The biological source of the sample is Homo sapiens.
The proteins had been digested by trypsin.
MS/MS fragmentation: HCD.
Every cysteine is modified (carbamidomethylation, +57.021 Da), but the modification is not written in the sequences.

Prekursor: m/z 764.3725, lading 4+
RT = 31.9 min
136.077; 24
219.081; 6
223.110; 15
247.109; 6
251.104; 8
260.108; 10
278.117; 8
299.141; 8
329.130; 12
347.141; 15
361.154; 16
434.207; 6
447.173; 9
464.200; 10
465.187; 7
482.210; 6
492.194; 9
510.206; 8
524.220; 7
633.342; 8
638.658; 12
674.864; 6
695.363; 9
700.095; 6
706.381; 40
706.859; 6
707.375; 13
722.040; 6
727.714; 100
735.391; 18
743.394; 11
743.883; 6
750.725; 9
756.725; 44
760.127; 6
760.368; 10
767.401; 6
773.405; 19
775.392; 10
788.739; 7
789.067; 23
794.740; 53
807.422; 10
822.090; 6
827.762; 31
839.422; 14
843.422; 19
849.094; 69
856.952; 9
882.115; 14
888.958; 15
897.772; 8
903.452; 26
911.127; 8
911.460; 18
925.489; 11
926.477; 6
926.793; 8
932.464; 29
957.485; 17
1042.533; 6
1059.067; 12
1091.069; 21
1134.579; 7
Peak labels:
633.342  y(12)++
706.859  y(13)++ +M[Oxidation]
775.392  y(14)++ +H
839.422  y(15)++ +Q
888.958  y(16)++ +V
957.485  y(17)++ +H
638.658  y(17)+++
1042.533  y(19)++ +GL
695.363  y(19)+++
1091.069  y(20)++ +P
727.714  y(20)+++
1134.579  y(21)++ +S
756.725  y(21)+++
794.740  y(22)+++ +N
849.094  y(23)+++ +Y
903.452  y(24)+++ +Y
932.464  y(25)+++ +S
260.108  b(3) +AGM
347.141  b(4) +S
510.206  b(5) +Y
674.864  y(13)-CH4SO++
743.394  y(14)-CH4SO++
807.422  y(15)-CH4SO++
856.952  y(16)-CH4SO++
925.489  y(17)-CH4SO++
1059.067  y(20)-CH4SO++
329.130  b(4)-H2O
492.194  b(5)-H2O
482.210  a(5)
219.081  internal MS
223.110  internal SY-CO
251.104  internal SY
278.117  internal YN
136.077  imm Y
First choice: AGMSYYNSPGLHVQHM[Oxidation]GTSHGITRPSPR (prob. 0.90)
Modifications: oxidation on M16
Elemental formula: C130H200N42O40S2
Calculated monoisotopic mass: 3053.4348 Da
Precursor mass error: +8.5 ppm
Intensity explained: 64%
Bond coverage: 13 of 27
Protein match: Coiled-coil domain-containing protein 6 (CCDC6, Q16204)
Residues: 388-415
Neutral mass: 3053.461 Da